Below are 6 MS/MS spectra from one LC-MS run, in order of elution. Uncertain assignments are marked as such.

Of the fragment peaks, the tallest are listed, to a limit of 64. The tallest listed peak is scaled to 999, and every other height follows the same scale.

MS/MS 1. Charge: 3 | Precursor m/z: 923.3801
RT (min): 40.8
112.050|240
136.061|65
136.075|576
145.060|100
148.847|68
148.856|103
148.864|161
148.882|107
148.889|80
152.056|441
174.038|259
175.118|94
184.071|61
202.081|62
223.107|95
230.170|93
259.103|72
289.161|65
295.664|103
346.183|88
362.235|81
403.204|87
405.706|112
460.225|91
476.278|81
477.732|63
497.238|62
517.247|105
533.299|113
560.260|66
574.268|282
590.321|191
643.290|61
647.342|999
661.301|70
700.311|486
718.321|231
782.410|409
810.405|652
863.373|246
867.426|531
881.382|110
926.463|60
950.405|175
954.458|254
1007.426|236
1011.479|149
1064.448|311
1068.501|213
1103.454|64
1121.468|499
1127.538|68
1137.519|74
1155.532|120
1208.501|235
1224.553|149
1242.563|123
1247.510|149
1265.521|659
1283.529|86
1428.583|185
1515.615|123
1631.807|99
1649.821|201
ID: [TMTpro]-GGGGGGYGSGGSSYGSGGGS[Phospho]YGSGGGGGGGR [more likely than not, 70%]; else [TMTpro]-GGGGGGYGSGGSSYGSGGGSYGS[Phospho]GGGGGGGR [less likely, 30%]
Positional isomers that this scan does not fully resolve.
What each peak is for the leading candidate:
112.050|240 ?
136.061|65 ?
136.075|576 imm Y
145.060|100 internal-GS
148.847|68 ?
148.856|103 ?
148.864|161 ?
148.882|107 ?
148.889|80 ?
152.056|441 ?
174.038|259 ?
175.118|94 y(1)
184.071|61 internal-GSG-H2O
202.081|62 internal-GSG
223.107|95 ?
230.170|93 ?
259.103|72 internal-GSGG
289.161|65 y(3)
295.664|103 ?
346.183|88 y(4)
362.235|81 b(1)
403.204|87 y(5)
405.706|112 ?
460.225|91 y(6)
476.278|81 b(3)
477.732|63 ?
497.238|62 ?
517.247|105 y(7)
533.299|113 b(4)
560.260|66 ?
574.268|282 y(8)
590.321|191 b(5)
643.290|61 y(9)-H2O
647.342|999 b(6)
661.301|70 y(9)
700.311|486 y(10)-H2O
718.321|231 y(10)
782.410|409 a(7)
810.405|652 b(7)
863.373|246 y(11)-H2O
867.426|531 b(8)
881.382|110 y(11)
926.463|60 a(9)
950.405|175 y(12)-H3PO4
954.458|254 b(9)
1007.426|236 y(13)-H3PO4
1011.479|149 b(10)
1064.448|311 y(14)-H3PO4
1068.501|213 b(11)
1103.454|64 ?
1121.468|499 y(15)-H3PO4
1127.538|68 a(12)
1137.519|74 b(12)-H2O
1155.532|120 b(12)
1208.501|235 y(16)-H3PO4
1224.553|149 b(13)-H2O
1242.563|123 b(13)
1247.510|149 ?
1265.521|659 y(17)-H3PO4
1283.529|86 ?
1428.583|185 y(18)-H3PO4
1515.615|123 y(19)-H3PO4
1631.807|99 ?
1649.821|201 ?

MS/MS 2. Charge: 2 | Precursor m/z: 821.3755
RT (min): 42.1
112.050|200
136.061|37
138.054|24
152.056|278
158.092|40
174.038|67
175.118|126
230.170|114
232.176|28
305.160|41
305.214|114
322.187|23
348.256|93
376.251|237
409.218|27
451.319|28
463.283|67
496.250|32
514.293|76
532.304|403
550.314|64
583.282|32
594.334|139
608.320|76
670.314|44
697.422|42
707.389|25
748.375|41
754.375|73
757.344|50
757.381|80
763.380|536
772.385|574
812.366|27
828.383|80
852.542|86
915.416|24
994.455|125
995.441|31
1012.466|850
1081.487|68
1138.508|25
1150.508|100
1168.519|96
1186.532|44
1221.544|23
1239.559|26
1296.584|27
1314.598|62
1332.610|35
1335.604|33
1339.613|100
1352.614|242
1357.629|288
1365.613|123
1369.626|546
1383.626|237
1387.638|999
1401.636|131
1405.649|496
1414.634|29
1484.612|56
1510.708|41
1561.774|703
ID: [TMTpro]-ASS[Phospho]PSASSSSSFR [almost certain, 99%]
What each peak is:
112.050|200 ?
136.061|37 ?
138.054|24 ?
152.056|278 ?
158.092|40 y(1)-NH3
174.038|67 ?
175.118|126 y(1)
230.170|114 ?
232.176|28 ?
305.160|41 y(2)-NH3
305.214|114 tag ion
322.187|23 y(2)
348.256|93 a(1)
376.251|237 b(1)
409.218|27 y(3)
451.319|28 ?
463.283|67 b(2)
496.250|32 y(4)
514.293|76 ?
532.304|403 b(3)-H3PO4
550.314|64 ?
583.282|32 y(5)
594.334|139 ?
608.320|76 ?
670.314|44 y(6)
697.422|42 ?
707.389|25 ?
748.375|41 ?
754.375|73 ?
757.344|50 y(7)
757.381|80 ?
763.380|536 ?
772.385|574 precursor-H3PO4++
812.366|27 precursor-H2O++
828.383|80 y(8)
852.542|86 ?
915.416|24 y(9)
994.455|125 y(10)-H2O
995.441|31 y(10)-NH3
1012.466|850 y(10)
1081.487|68 y(11)-H3PO4
1138.508|25 ?
1150.508|100 ?
1168.519|96 y(12)-H3PO4
1186.532|44 ?
1221.544|23 ?
1239.559|26 ?
1296.584|27 ?
1314.598|62 ?
1332.610|35 ?
1335.604|33 ?
1339.613|100 ?
1352.614|242 ?
1357.629|288 ?
1365.613|123 ?
1369.626|546 ?
1383.626|237 ?
1387.638|999 ?
1401.636|131 ?
1405.649|496 ?
1414.634|29 ?
1484.612|56 ?
1510.708|41 ?
1561.774|703 ?

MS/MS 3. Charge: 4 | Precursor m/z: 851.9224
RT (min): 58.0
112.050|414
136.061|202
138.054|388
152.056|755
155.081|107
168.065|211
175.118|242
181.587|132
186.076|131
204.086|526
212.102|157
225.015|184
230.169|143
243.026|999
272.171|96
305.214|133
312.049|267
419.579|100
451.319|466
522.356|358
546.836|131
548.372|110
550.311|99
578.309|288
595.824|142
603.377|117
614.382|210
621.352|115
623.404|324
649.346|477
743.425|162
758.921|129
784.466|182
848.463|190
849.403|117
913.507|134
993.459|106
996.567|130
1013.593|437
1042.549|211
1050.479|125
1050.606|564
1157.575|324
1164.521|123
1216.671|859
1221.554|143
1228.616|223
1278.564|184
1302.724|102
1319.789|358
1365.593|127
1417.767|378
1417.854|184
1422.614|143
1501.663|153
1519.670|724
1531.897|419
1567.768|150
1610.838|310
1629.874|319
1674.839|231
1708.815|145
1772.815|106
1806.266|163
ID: [TMTpro]-K[TMTpro]S[Phospho]TGQLNVNPGTPGSGGGGGGSGNTTTAER [about even, 55%]; else [TMTpro]-K[TMTpro]ST[Phospho]GQLNVNPGTPGSGGGGGGSGNTTTAER [less likely, 35%]
Positional isomers that this scan does not fully resolve.
What each peak is for the leading candidate:
112.050|414 ?
136.061|202 ?
138.054|388 ?
152.056|755 ?
155.081|107 ?
168.065|211 ?
175.118|242 y(1)
181.587|132 ?
186.076|131 ?
204.086|526 ?
212.102|157 ?
225.015|184 ?
230.169|143 ?
243.026|999 ?
272.171|96 ?
305.214|133 tag ion
312.049|267 ?
419.579|100 ?
451.319|466 ?
522.356|358 ?
546.836|131 b(5)-H3PO4++
548.372|110 ?
550.311|99 ?
578.309|288 ?
595.824|142 b(5)++
603.377|117 b(6)-H3PO4++
614.382|210 ?
621.352|115 ?
623.404|324 ?
649.346|477 ?
743.425|162 ?
758.921|129 b(8)++
784.466|182 ?
848.463|190 ?
849.403|117 y(8)
913.507|134 ?
993.459|106 y(10)
996.567|130 ?
1013.593|437 ?
1042.549|211 ?
1050.479|125 y(11)
1050.606|564 ?
1157.575|324 ?
1164.521|123 y(13)
1216.671|859 ?
1221.554|143 y(14)
1228.616|223 ?
1278.564|184 y(15)
1302.724|102 ?
1319.789|358 b(7)-H3PO4
1365.593|127 y(16)
1417.767|378 b(7)
1417.854|184 ?
1422.614|143 y(17)
1501.663|153 y(18)-H2O
1519.670|724 y(18)
1531.897|419 ?
1567.768|150 ?
1610.838|310 ?
1629.874|319 ?
1674.839|231 ?
1708.815|145 ?
1772.815|106 ?
1806.266|163 ?

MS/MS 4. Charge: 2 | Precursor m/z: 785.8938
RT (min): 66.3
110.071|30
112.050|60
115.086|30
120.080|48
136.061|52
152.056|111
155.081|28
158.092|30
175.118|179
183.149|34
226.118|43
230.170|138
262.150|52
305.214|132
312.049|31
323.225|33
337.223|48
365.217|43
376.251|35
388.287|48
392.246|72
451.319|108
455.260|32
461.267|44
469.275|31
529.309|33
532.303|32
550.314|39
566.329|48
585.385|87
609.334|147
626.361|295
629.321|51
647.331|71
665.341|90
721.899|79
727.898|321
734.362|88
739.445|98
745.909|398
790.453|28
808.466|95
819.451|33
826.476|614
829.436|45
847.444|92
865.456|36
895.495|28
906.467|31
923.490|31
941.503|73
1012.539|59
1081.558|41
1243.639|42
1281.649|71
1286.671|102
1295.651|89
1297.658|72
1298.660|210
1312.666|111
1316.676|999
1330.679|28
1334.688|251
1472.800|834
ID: [TMTpro]-SS[Phospho]ADSLPGPISR [almost certain, 98%]
What each peak is:
110.071|30 ?
112.050|60 ?
115.086|30 ?
120.080|48 ?
136.061|52 ?
152.056|111 ?
155.081|28 ?
158.092|30 y(1)-NH3
175.118|179 y(1)
183.149|34 ?
226.118|43 ?
230.170|138 ?
262.150|52 y(2)
305.214|132 tag ion
312.049|31 ?
323.225|33 ?
337.223|48 ?
365.217|43 internal-LPGP
376.251|35 ?
388.287|48 ?
392.246|72 b(1)
451.319|108 ?
455.260|32 y(4)-NH3
461.267|44 b(2)-H3PO4
469.275|31 ?
529.309|33 y(5)
532.303|32 b(3)-H3PO4
550.314|39 ?
566.329|48 ?
585.385|87 ?
609.334|147 y(6)-NH3
626.361|295 y(6)
629.321|51 ?
647.331|71 b(4)-H3PO4
665.341|90 ?
721.899|79 ?
727.898|321 ?
734.362|88 b(5)-H3PO4
739.445|98 y(7)
745.909|398 ?
790.453|28 ?
808.466|95 y(8)-H2O
819.451|33 ?
826.476|614 y(8)
829.436|45 ?
847.444|92 b(6)-H3PO4
865.456|36 ?
895.495|28 ?
906.467|31 ?
923.490|31 y(9)-H2O
941.503|73 y(9)
1012.539|59 y(10)
1081.558|41 y(11)-H3PO4
1243.639|42 ?
1281.649|71 ?
1286.671|102 ?
1295.651|89 ?
1297.658|72 ?
1298.660|210 ?
1312.666|111 ?
1316.676|999 ?
1330.679|28 ?
1334.688|251 ?
1472.800|834 ?

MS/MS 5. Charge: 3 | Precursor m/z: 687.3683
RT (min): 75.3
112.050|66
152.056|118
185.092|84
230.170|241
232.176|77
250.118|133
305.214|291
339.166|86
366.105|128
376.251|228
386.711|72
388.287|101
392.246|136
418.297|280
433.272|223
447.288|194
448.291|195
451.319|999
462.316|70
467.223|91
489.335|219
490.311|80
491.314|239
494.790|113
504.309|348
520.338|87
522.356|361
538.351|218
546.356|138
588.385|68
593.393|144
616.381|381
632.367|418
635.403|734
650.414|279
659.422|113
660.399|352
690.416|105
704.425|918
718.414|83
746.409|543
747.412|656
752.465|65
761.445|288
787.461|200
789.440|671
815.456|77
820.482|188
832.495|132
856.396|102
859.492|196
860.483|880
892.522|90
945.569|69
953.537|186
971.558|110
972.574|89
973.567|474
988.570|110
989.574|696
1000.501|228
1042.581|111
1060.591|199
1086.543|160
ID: [TMTpro]-LAGNEALSPTS[Phospho]PSK[TMTpro] [almost certain, 98%]
What each peak is:
112.050|66 ?
152.056|118 ?
185.092|84 internal-SP
230.170|241 ?
232.176|77 ?
250.118|133 ?
305.214|291 tag ion
339.166|86 ?
366.105|128 internal-PTS[Phospho]
376.251|228 ?
386.711|72 ?
388.287|101 ?
392.246|136 ?
418.297|280 b(1)
433.272|223 ?
447.288|194 ?
448.291|195 ?
451.319|999 y(1)
462.316|70 ?
467.223|91 ?
489.335|219 b(2)
490.311|80 ?
491.314|239 ?
494.790|113 ?
504.309|348 ?
520.338|87 y(2)-H2O
522.356|361 ?
538.351|218 y(2)
546.356|138 b(3)
588.385|68 ?
593.393|144 ?
616.381|381 ?
632.367|418 ?
635.403|734 y(3)
650.414|279 ?
659.422|113 ?
660.399|352 b(4)
690.416|105 ?
704.425|918 y(4)-H3PO4
718.414|83 ?
746.409|543 ?
747.412|656 ?
752.465|65 ?
761.445|288 a(5)
787.461|200 ?
789.440|671 b(5)
815.456|77 ?
820.482|188 ?
832.495|132 ?
856.396|102 ?
859.492|196 ?
860.483|880 b(6)
892.522|90 ?
945.569|69 a(7)
953.537|186 ?
971.558|110 ?
972.574|89 ?
973.567|474 b(7)
988.570|110 ?
989.574|696 ?
1000.501|228 y(6)
1042.581|111 b(8)-H2O
1060.591|199 b(8)
1086.543|160 ?

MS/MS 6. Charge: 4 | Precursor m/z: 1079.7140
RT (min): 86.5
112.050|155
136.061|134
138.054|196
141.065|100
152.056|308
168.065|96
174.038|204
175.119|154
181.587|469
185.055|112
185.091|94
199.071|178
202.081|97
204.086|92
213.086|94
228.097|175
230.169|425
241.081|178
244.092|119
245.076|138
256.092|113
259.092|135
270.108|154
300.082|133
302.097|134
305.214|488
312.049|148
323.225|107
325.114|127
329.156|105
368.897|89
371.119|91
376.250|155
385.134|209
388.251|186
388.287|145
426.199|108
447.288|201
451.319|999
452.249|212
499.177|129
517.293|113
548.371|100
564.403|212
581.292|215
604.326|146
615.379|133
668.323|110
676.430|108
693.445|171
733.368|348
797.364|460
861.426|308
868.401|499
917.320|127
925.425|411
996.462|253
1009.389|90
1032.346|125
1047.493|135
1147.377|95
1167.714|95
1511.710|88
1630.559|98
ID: [TMTpro]-M[Oxidation]ESEAGADDS[Phospho]AEEGDLLDDDDNEDRGDDQLELK[TMTpro] [highly likely, 90%]
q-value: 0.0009
What each peak is:
112.050|155 ?
136.061|134 ?
138.054|196 ?
141.065|100 ?
152.056|308 ?
168.065|96 ?
174.038|204 ?
175.119|154 ?
181.587|469 ?
185.055|112 ?
185.091|94 ?
199.071|178 ?
202.081|97 ?
204.086|92 ?
213.086|94 ?
228.097|175 ?
230.169|425 ?
241.081|178 ?
244.092|119 internal-GAD
245.076|138 ?
256.092|113 ?
259.092|135 ?
270.108|154 ?
300.082|133 ?
302.097|134 internal-ADD
305.214|488 tag ion
312.049|148 ?
323.225|107 ?
325.114|127 ?
329.156|105 internal-DRG
368.897|89 ?
371.119|91 ?
376.250|155 ?
385.134|209 ?
388.251|186 ?
388.287|145 ?
426.199|108 ?
447.288|201 ?
451.319|999 y(1)
452.249|212 b(1)
499.177|129 ?
517.293|113 b(2)-CH4SO
548.371|100 ?
564.403|212 y(2)
581.292|215 b(2)
604.326|146 b(3)-CH4SO
615.379|133 ?
668.323|110 b(3)
676.430|108 ?
693.445|171 y(3)
733.368|348 b(4)-CH4SO
797.364|460 b(4)
861.426|308 b(6)-CH4SO
868.401|499 b(5)
917.320|127 ?
925.425|411 b(6)
996.462|253 b(7)
1009.389|90 ?
1032.346|125 ?
1047.493|135 b(8)-CH4SO
1147.377|95 ?
1167.714|95 ?
1511.710|88 ?
1630.559|98 ?

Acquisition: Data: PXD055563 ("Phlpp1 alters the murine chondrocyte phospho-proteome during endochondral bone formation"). The sample derives from Mus musculus. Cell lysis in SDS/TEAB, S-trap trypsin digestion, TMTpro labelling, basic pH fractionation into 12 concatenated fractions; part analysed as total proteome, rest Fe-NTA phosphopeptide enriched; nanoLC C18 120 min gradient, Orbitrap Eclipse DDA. The sample: material: chondrocytes; extract: phosphopeptide enriched (Fe-NTA); fraction: 01. Digestion protease: trypsin.